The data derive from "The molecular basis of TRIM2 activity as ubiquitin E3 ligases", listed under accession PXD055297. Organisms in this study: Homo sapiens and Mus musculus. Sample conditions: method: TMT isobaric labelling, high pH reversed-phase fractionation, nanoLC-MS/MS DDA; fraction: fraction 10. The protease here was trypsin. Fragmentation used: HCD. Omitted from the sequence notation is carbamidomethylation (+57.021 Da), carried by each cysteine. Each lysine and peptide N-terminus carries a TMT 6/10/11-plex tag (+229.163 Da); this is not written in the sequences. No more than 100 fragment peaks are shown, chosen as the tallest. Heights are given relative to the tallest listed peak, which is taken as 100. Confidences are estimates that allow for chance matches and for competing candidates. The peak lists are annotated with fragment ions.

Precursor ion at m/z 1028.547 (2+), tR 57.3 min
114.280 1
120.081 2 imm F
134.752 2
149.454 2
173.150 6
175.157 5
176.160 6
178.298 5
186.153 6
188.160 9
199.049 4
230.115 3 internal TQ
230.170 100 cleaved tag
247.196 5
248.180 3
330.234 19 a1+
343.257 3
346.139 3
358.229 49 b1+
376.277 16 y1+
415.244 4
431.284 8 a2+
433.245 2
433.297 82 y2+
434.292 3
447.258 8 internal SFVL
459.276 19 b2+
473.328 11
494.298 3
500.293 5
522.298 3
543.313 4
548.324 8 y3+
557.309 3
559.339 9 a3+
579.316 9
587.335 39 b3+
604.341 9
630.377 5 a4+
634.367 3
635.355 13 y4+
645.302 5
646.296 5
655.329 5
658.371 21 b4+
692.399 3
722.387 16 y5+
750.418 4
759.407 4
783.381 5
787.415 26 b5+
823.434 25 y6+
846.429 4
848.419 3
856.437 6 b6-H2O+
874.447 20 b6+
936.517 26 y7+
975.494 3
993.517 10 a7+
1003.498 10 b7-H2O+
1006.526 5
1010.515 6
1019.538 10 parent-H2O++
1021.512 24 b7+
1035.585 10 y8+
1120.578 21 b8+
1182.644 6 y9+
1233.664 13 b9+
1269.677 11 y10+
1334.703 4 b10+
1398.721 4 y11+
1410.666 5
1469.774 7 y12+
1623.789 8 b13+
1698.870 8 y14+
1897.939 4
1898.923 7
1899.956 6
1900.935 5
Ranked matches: {"QTQAESFVLTSSDGK": "very high"}
Bond coverage: 14 of 14 | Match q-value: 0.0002 | Precursor neutral mass: 2055.079 Da | Residues whose order the peaks leave open: none